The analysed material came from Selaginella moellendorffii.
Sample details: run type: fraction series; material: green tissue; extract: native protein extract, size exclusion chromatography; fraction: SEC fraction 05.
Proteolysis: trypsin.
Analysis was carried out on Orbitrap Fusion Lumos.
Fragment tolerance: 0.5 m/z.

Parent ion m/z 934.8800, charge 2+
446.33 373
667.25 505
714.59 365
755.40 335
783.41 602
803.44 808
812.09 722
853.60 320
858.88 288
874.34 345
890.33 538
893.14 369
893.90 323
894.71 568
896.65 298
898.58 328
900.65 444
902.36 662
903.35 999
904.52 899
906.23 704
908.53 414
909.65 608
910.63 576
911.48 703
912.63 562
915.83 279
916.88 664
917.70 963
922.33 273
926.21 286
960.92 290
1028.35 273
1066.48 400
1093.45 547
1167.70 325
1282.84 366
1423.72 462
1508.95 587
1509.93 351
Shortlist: {"M(+15.99)VNPEDTAM(+15.99)DEGTPDSK": "strong, 90%"}
Modified residues: oxidation on M1 and oxidation on M9 | Formula: C73H117N19O34S2 | Share of listed intensity explained: 25% | Protein match: Armadillo-like repeats domain-containing protein (SELMODRAFT_437286, D8QPW2) | Location: 339-355 | Observed mass: 1867.745 Da
Explained peaks:
446.33 373 y4
667.25 505 unassigned
714.59 365 unassigned
755.40 335 unassigned
783.41 602 unassigned
803.44 808 b7
812.09 722 y15++
853.60 320 unassigned
858.88 288 unassigned
874.34 345 b8
890.33 538 unassigned
893.14 369 unassigned
893.90 323 unassigned
894.71 568 unassigned
896.65 298 unassigned
898.58 328 unassigned
900.65 444 unassigned
902.36 662 unassigned
903.35 999 unassigned
904.52 899 unassigned
906.23 704 unassigned
908.53 414 unassigned
909.65 608 unassigned
910.63 576 unassigned
911.48 703 unassigned
912.63 562 unassigned
915.83 279 unassigned
916.88 664 unassigned
917.70 963 unassigned
922.33 273 unassigned
926.21 286 precursor-H2O++
960.92 290 unassigned
1028.35 273 unassigned
1066.48 400 y10
1093.45 547 unassigned
1167.70 325 y11
1282.84 366 y12
1423.72 462 b13
1508.95 587 y14
1509.93 351 y14 iso1